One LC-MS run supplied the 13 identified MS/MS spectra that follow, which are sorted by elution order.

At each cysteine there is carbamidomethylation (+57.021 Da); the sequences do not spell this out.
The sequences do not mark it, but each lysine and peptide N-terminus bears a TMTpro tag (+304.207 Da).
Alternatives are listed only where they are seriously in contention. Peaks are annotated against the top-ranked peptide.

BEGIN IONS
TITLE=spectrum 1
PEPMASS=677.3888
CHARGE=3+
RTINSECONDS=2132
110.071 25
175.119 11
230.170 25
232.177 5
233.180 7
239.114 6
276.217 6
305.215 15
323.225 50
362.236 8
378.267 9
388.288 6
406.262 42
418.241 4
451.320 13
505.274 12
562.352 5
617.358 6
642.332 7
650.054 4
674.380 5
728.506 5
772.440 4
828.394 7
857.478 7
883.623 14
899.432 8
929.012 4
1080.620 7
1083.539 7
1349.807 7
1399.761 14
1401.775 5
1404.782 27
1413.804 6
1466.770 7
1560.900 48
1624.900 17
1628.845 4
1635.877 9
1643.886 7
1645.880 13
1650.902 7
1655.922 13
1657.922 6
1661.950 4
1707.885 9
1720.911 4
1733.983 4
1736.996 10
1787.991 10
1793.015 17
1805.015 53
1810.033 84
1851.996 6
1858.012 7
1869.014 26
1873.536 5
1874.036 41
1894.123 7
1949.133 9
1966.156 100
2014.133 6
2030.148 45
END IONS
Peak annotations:
- y1 +K, 451.320
- y2 +K, 883.623
- y7, 1413.804
- y9 +PN, 1624.900
- b1 +T, 406.262
- b3 +PN, 617.358
- b4 +G, 674.380
- y7-CH4SO, 1349.807
- y9-CH4SO, 1560.900
- b8-CH4SO, 1083.539
- a1, 378.267
- prec, 2030.148
- whole tag, 305.215
Call: TPNGPNM(ox)DKK - 90%
Mass error: -0.1 ppm; Intensity explained: 24%

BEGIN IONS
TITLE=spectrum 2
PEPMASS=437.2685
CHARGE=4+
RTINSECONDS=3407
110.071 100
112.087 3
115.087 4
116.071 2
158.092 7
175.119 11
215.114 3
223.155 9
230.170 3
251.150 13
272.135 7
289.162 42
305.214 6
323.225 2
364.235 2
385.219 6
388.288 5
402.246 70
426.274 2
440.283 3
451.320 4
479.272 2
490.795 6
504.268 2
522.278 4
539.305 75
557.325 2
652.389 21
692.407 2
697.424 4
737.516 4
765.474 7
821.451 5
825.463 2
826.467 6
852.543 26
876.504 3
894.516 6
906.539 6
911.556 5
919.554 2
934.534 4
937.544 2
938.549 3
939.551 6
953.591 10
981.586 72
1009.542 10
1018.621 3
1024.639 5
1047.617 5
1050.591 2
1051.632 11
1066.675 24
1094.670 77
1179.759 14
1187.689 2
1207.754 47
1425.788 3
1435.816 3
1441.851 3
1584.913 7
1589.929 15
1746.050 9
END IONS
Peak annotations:
- y1 +R, 175.119
- y3 +GG, 289.162
- y4 +L, 402.246
- y5 +H, 539.305
- y6 +L, 652.389
- y7 +L, 765.474
- y8 +E, 894.516
- y9 +D, 1009.542
- b1 +K, 737.516
- b2 +D, 852.543
- b3 +E, 981.586
- b4 +L, 1094.670
- b5 +L, 1207.754
- y1-NH3, 158.092
- y2-NH3, 215.114
- y3-NH3, 272.135
- y4-NH3, 385.219
- y5-NH3, 522.278
- y8-H2O, 876.504
- a3, 953.591
- a4, 1066.675
- a5, 1179.759
- prec, 1746.050
- int LH-CO, 223.155
- int LH, 251.150
- int LLH, 364.235
- immonium H, 110.071
- immonium R-NH3, 112.087
- whole tag, 305.214
Call: KDELLHLGGR - 99%
Mass error: +0.2 ppm; Intensity explained: 83%

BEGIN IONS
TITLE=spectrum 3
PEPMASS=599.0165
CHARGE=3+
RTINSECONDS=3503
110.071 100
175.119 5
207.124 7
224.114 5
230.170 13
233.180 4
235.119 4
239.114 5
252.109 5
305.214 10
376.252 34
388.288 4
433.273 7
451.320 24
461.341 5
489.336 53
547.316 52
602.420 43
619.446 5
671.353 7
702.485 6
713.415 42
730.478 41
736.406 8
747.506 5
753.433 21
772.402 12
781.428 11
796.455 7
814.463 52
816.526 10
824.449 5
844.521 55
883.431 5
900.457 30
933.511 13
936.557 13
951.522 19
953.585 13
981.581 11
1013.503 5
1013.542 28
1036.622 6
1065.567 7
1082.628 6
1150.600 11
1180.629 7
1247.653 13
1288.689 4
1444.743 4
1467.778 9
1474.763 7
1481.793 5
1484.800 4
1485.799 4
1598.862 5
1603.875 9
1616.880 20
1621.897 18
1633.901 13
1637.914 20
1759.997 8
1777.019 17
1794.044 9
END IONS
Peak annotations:
- y1 +K, 451.320
- y3 +DF, 713.415
- y4 +T, 814.463
- y5 +H, 951.522
- y6 +N, 1065.567
- b1 +A, 376.252
- b2 +I, 489.336
- b3 +L, 602.420
- b4 +Q, 730.478
- b5 +N, 844.521
- b6 +H, 981.581
- b7 +T, 1082.628
- y4-H2O, 796.455
- y5-H2O, 933.511
- y8-H2O, 1288.689
- b8-NH3, 1180.629
- a2, 461.341
- a4, 702.485
- a5, 816.526
- a6, 953.585
- int NH-CO, 224.114
- int HT, 239.114
- int NH, 252.109
- immonium H, 110.071
- whole tag, 305.214
Call: AILQNHTDFK - 99%
Mass error: -0.5 ppm; Intensity explained: 57%

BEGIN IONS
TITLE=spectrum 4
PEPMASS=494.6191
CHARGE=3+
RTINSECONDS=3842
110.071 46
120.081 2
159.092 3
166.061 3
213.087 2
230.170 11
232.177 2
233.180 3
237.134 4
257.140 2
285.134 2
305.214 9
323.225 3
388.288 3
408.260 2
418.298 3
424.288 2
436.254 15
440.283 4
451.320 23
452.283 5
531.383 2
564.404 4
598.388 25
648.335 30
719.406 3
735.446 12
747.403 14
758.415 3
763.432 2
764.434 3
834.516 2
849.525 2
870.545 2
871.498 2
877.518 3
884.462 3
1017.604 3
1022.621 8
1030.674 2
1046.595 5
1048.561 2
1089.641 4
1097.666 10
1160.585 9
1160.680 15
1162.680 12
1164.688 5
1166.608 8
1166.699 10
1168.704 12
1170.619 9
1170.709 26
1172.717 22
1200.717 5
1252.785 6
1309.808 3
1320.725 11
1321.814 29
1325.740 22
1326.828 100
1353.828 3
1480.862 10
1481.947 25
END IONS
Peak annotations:
- y1 +K, 451.320
- y2 +F, 598.388
- y3 +H, 735.446
- y4 +V, 834.516
- y6 +PD, 1046.595
- b1 +M, 436.254
- b3 +PD, 648.335
- b4 +V, 747.403
- b5 +H, 884.462
- a1, 408.260
- a4, 719.406
- immonium H, 110.071
- immonium F, 120.081
- whole tag, 305.214
Call: MPDVHFK - 99%
Mass error: -0.2 ppm; Intensity explained: 30%

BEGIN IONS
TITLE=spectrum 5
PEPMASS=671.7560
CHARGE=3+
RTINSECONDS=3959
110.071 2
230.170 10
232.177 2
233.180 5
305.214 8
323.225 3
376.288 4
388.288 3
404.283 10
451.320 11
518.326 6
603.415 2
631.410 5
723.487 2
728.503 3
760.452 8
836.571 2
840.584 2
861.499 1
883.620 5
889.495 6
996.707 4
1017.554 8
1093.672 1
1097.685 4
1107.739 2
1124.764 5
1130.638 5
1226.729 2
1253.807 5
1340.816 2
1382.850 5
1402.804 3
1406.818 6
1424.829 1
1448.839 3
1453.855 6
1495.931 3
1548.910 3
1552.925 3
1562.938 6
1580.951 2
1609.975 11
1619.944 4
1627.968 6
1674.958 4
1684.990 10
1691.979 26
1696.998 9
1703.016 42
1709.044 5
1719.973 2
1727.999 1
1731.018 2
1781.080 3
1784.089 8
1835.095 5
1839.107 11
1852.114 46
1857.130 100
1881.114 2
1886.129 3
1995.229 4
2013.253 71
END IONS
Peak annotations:
- y1 +K, 451.320
- y2 +K, 883.620
- y3 +L, 996.707
- y4 +Q, 1124.764
- y5 +E, 1253.807
- y6 +E, 1382.850
- y7 +L, 1495.931
- y8 +N, 1609.975
- b1 +V, 404.283
- b2 +N, 518.326
- b3 +L, 631.410
- b4 +E, 760.452
- b5 +E, 889.495
- b6 +Q, 1017.554
- b7 +L, 1130.638
- b8 +K, 1562.938
- y4-NH3, 1107.739
- a1, 376.288
- a3, 603.415
- a5, 861.499
- prec, 2013.253
- whole tag, 305.214
Call: VNLEEQLKK - 99%
Mass error: +0.5 ppm; Intensity explained: 34%

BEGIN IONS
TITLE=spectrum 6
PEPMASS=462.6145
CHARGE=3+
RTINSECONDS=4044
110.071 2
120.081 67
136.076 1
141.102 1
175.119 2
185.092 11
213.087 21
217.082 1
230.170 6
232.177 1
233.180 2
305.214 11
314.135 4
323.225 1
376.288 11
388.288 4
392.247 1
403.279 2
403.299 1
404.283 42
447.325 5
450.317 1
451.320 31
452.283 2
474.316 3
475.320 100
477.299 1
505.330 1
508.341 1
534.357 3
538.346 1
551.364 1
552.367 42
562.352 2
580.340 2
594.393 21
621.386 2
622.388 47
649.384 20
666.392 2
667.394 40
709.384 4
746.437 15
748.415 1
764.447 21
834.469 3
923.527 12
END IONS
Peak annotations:
- y1 +K, 451.320
- y2 +T, 552.367
- y3 +D, 667.394
- y4 +P, 764.447
- b1 +V, 404.283
- b2 +A, 475.320
- b3 +F, 622.388
- b5 +PD, 834.469
- y2-H2O, 534.357
- y3-H2O, 649.384
- y4-H2O, 746.437
- a1, 376.288
- a2, 447.325
- a3, 594.393
- int PD-CO, 185.092
- int PD, 213.087
- int DT, 217.082
- int PDT, 314.135
- immonium F, 120.081
- whole tag, 305.214
Call: VAFPDTK - 99%
Mass error: +0.4 ppm; Intensity explained: 89%

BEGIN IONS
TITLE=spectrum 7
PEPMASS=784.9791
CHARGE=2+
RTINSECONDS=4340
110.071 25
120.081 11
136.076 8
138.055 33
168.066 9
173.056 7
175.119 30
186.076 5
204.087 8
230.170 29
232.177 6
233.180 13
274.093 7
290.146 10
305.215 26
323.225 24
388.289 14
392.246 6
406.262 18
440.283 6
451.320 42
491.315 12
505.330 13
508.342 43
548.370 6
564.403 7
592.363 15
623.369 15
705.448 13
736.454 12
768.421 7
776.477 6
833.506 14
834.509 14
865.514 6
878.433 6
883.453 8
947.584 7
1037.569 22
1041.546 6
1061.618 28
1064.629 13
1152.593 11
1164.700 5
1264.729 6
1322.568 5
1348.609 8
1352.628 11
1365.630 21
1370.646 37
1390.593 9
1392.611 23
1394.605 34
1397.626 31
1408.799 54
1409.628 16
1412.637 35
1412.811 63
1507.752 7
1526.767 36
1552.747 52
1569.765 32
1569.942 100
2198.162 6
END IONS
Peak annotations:
- y1 +K, 451.320
- y2 +G, 508.342
- y3 +D, 623.369
- y4 +I, 736.454
- y7 +SLQ, 1064.629
- b1 +T, 406.262
- b2 +V, 505.330
- b3 +S, 592.363
- b4 +L, 705.448
- b5 +Q, 833.506
- b7 +ID, 1061.618
- y2-NH3, 491.315
- whole tag, 305.215
- b5 13C, 834.509
Call: TVSLQIDGK - 99%
Mass error: +0.4 ppm; Intensity explained: 23%

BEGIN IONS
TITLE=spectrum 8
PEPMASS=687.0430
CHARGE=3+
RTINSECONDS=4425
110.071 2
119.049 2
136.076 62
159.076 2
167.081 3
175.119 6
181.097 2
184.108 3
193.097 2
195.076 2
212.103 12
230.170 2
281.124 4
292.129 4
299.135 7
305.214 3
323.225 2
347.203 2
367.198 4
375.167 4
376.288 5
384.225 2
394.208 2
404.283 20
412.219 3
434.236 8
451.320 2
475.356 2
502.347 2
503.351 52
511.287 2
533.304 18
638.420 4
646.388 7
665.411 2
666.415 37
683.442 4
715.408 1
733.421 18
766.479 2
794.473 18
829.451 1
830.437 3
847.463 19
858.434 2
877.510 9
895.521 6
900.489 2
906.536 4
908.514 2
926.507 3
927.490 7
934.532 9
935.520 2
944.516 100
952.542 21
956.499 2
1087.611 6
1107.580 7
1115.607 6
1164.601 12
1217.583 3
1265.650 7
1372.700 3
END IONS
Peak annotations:
- y1 +R, 175.119
- y3 +TA, 347.203
- y4 +S, 434.236
- y5 +V, 533.304
- y6 +I, 646.388
- y7 +S, 733.421
- y8 +N, 847.463
- y9 +P, 944.516
- y10 +Y, 1107.580
- y11 +G, 1164.601
- y12 +T, 1265.650
- b1 +V, 404.283
- b2 +V, 503.351
- b3 +Y, 666.415
- b4 +Q, 794.473
- b5 +T, 895.521
- b6 +G, 952.542
- b7 +Y, 1115.607
- y7-H2O, 715.408
- y8-H2O, 829.451
- y8-NH3, 830.437
- y9-H2O, 926.507
- y9-NH3, 927.490
- b5-H2O, 877.510
- b6-H2O, 934.532
- b6-NH3, 935.520
- a1, 376.288
- a2, 475.356
- a3, 638.420
- a4, 766.479
- a7, 1087.611
- int TG, 159.076
- int PN-CO, 184.108
- int PN, 212.103
- int PNS-H2O, 281.124
- int YQ, 292.129
- int PNS, 299.135
- int YPN, 375.167
- int PNSI, 412.219
- int PNSIV, 511.287
- immonium Y, 136.076
- whole tag, 305.214
Call: VVYQTGYPNSIVSTAR - 99%
Mass error: +0.1 ppm; Intensity explained: 91%

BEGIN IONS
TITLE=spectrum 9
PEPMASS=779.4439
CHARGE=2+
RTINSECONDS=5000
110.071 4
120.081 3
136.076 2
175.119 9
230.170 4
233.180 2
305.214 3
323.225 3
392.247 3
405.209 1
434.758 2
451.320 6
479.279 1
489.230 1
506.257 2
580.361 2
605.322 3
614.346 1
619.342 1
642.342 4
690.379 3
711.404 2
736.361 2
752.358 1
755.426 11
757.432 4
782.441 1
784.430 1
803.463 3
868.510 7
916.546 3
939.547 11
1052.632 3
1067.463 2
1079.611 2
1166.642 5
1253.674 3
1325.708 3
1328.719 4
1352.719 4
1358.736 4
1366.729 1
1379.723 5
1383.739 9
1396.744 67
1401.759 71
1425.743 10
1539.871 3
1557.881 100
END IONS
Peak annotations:
- y1 +R, 175.119
- y3 +TE, 405.209
- y4 +T, 506.257
- y5 +I, 619.342
- y6 +A, 690.379
- y7 +L, 803.463
- y8 +L, 916.546
- y9 +Y, 1079.611
- y10 +S, 1166.642
- b1 +S, 392.247
- b2 +S, 479.279
- b3 +Y, 642.342
- b4 +L, 755.426
- b5 +L, 868.510
- b6 +A, 939.547
- b7 +I, 1052.632
- y4-NH3, 489.230
- a3, 614.346
- prec, 1557.881
- immonium Y, 136.076
- whole tag, 305.214
Call: SSYLLAITTER - 99%
Mass error: -0.1 ppm; Intensity explained: 44%

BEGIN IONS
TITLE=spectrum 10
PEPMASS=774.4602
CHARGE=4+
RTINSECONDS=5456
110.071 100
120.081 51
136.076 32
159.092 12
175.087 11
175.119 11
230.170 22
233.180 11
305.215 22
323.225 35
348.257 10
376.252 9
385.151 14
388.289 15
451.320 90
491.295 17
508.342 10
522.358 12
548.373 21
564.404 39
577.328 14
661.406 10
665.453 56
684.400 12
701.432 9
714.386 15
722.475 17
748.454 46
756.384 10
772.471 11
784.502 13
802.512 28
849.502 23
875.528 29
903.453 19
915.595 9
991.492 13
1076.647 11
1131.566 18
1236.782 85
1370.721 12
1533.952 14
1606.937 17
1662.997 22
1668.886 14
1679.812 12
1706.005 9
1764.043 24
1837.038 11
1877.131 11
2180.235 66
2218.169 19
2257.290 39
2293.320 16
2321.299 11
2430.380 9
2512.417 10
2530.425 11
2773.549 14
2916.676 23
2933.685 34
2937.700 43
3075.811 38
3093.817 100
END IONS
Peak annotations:
- y1 +K, 451.320
- y2 +I, 564.404
- y3 +T, 665.453
- y4 +H, 802.512
- y5 +L, 915.595
- b1 +A, 376.252
- b6, 1236.782
- b9 +PSI, 1533.952
- b10 +E, 1662.997
- b11 +T, 1764.043
- b12 +L, 1877.131
- b15 +STD, 2180.235
- b16 +L, 2293.320
- b17 +H, 2430.380
- y4-H2O, 784.502
- a1, 348.257
- immonium H, 110.071
- whole tag, 305.215
Call: AVESLKPSIETLSTDLHTIK - 99%
Mass error: +0.3 ppm; Intensity explained: 40%

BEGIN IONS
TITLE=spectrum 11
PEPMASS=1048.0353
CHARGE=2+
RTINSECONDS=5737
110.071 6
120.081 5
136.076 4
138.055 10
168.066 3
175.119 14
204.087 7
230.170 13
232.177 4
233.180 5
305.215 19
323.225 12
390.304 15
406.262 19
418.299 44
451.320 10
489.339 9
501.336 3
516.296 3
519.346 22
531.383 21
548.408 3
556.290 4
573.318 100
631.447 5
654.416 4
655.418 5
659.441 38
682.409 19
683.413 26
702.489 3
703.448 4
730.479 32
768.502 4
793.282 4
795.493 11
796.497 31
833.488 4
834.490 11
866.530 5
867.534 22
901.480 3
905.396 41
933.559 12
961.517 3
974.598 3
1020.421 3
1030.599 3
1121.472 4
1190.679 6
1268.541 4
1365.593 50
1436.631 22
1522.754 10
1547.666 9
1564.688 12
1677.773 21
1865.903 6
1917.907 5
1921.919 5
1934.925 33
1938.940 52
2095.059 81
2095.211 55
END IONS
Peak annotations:
- y1 +R, 175.119
- y4 +PML, 516.296
- y5 +G, 573.318
- y8 +CGD, 905.396
- y9 +D, 1020.421
- y10 +T, 1121.472
- y11 +F, 1268.541
- y12 +P, 1365.593
- y13 +A, 1436.631
- y14 +Q, 1564.688
- y15 +L, 1677.773
- b1 +L, 418.299
- b2 +L, 531.383
- b3 +Q, 659.441
- b4 +A, 730.479
- b6 +PF, 974.598
- b8 +TD, 1190.679
- b11 +CGD, 1522.754
- y5-NH3, 556.290
- y14-NH3, 1547.666
- a1, 390.304
- a3, 631.447
- prec, 2095.059
- immonium F, 120.081
- whole tag, 305.215
Call: LLQAPFTDCGDGPMLR - 99%
Mass error: -0.1 ppm; Intensity explained: 55%

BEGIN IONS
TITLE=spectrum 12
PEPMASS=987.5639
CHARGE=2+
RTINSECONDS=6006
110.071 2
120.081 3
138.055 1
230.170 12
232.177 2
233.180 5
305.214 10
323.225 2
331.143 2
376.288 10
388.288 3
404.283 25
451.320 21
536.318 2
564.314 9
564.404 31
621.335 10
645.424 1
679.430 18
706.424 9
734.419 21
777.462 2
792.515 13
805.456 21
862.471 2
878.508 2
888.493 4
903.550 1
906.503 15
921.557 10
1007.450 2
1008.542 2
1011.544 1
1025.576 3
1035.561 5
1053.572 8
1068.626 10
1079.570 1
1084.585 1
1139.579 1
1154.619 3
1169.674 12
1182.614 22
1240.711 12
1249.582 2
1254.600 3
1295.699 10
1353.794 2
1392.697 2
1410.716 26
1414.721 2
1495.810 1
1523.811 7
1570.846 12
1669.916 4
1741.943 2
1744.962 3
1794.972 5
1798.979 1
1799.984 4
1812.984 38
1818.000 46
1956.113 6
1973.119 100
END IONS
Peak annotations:
- y1 +K, 451.320
- y2 +L, 564.404
- y3 +D, 679.430
- y4 +I, 792.515
- y5 +E, 921.557
- y6 +F, 1068.626
- y7 +T, 1169.674
- y8 +A, 1240.711
- y9 +L, 1353.794
- y11 +CG, 1570.846
- b1 +V, 404.283
- b2 +C, 564.314
- b3 +G, 621.335
- b4 +L, 734.419
- b5 +A, 805.456
- b6 +T, 906.503
- b7 +F, 1053.572
- b8 +E, 1182.614
- b9 +I, 1295.699
- b10 +D, 1410.716
- b11 +L, 1523.811
- y5-H2O, 903.550
- b6-H2O, 888.493
- b7-H2O, 1035.561
- a1, 376.288
- a2, 536.318
- a4, 706.424
- a5, 777.462
- a6, 878.508
- a7, 1025.576
- a8, 1154.619
- a11, 1495.810
- int CGL, 331.143
- immonium F, 120.081
- whole tag, 305.214
Call: VCGLATFEIDLK - 99%
Mass error: -1.0 ppm; Intensity explained: 59%

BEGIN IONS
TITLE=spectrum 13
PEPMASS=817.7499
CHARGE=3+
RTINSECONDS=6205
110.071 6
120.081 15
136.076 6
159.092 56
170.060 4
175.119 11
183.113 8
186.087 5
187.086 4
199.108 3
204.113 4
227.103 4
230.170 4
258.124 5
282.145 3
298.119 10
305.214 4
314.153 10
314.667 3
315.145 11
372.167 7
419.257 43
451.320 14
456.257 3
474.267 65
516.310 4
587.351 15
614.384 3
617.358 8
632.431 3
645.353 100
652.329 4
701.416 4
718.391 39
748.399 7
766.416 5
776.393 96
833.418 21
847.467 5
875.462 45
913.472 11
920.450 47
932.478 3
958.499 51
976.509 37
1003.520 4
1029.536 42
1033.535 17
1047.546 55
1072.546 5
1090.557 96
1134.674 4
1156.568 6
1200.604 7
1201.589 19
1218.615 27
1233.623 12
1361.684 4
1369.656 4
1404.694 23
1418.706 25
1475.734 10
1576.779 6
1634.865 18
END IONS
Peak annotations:
- y1 +R, 175.119
- y4 +PTT, 474.267
- y5 +L, 587.351
- y6 +M, 718.391
- y7 +D, 833.418
- y8 +S, 920.450
- y9 +L, 1033.535
- y10 +G, 1090.557
- y11 +Q, 1218.615
- y12 +W, 1404.694
- y13 +A, 1475.734
- y14 +T, 1576.779
- b1 +N, 419.257
- b2 +P, 516.310
- b3 +E, 645.353
- b4 +M, 776.393
- b5 +V, 875.462
- b6 +T, 976.509
- b7 +A, 1047.546
- b8 +W, 1233.623
- b9 +Q, 1361.684
- b10 +G, 1418.706
- y4-H2O, 456.257
- y10-H2O, 1072.546
- y11-H2O, 1200.604
- y11-NH3, 1201.589
- b6-H2O, 958.499
- b7-H2O, 1029.536
- a3, 617.358
- a4, 748.399
- a5, 847.467
- int QG, 186.087
- int PT, 199.108
- int PE, 227.103
- int AW, 258.124
- int WQ, 315.145
- int WQG, 372.167
- immonium W, 159.092
- whole tag, 305.214
Call: NPEMVTAWQGLSDMLPTTR - 99%
Mass error: +0.8 ppm; Intensity explained: 87%

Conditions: The sample comes from Rattus norvegicus. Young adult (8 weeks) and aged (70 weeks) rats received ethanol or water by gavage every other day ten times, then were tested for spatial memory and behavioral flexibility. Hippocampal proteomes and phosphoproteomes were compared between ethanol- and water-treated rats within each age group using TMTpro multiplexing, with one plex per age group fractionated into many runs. Recorded for this sample: material: hippocampus; time: young adult (8 weeks old at start); tmt mix: ethanol gavage and water gavage rats; fraction: 9. The sample was digested using trypsin. Note that the instrument was Q Exactive HF.